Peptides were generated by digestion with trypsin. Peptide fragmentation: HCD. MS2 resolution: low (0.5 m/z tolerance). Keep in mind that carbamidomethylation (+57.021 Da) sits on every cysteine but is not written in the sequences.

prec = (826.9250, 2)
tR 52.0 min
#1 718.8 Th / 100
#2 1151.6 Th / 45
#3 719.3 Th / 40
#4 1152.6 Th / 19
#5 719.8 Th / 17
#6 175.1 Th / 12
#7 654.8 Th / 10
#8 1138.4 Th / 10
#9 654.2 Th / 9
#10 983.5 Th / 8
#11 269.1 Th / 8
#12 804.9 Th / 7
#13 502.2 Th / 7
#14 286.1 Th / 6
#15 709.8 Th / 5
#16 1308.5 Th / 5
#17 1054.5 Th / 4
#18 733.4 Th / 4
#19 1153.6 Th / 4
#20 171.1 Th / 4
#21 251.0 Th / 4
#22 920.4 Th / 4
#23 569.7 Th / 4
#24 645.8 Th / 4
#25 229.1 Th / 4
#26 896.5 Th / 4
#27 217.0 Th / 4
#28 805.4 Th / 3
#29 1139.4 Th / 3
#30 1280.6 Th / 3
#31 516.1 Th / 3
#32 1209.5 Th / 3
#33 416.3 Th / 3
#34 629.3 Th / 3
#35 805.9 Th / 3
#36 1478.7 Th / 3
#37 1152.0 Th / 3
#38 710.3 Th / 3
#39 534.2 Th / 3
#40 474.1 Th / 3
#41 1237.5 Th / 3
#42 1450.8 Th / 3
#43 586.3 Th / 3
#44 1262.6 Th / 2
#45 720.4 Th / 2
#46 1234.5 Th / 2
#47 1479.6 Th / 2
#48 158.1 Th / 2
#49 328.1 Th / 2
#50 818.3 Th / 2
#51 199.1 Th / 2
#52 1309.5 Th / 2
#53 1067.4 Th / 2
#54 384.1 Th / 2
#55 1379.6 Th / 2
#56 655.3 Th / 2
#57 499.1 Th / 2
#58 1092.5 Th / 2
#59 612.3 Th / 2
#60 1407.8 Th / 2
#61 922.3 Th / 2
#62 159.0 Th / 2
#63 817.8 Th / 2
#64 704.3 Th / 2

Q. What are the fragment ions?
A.
- y1-NH3, 158.1
- y1, 175.1
- b2-H2O, 199.1
- b2, 217.0
- y2-NH3, 229.1
- y4, 416.3
- a4, 474.1
- b4, 502.2
- y6, 586.3
- y12^2, 654.2
- y13^2, 718.8
- y7, 733.4
- y8, 896.5
- b8, 920.4
- y9, 983.5
- y10, 1054.5
- b9, 1067.4
- b10, 1138.4
- b10 13C, 1139.4
- y11, 1151.6
- a11, 1209.5
- b11, 1237.5
- a12, 1280.6
- b12, 1308.5
- b12 13C, 1309.5
- a13, 1379.6
- a14, 1450.8
- b14, 1478.7
- b14 13C, 1479.6

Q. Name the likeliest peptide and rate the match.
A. TDERPASYFAVAVAR
Estimated confidence: 0.99

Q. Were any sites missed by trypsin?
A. Zero.

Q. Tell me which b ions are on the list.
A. b2, b4, b8, b9, b10, b11, b12 and b14.

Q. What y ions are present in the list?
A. y1, y4, y6, y7, y8, y9, y10, y11, y12 and y13.

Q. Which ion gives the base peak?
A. The identity of the m/z 718.8 peak is y13^2: the last 13 residues (ERPASYFAVAVAR), charge 2+.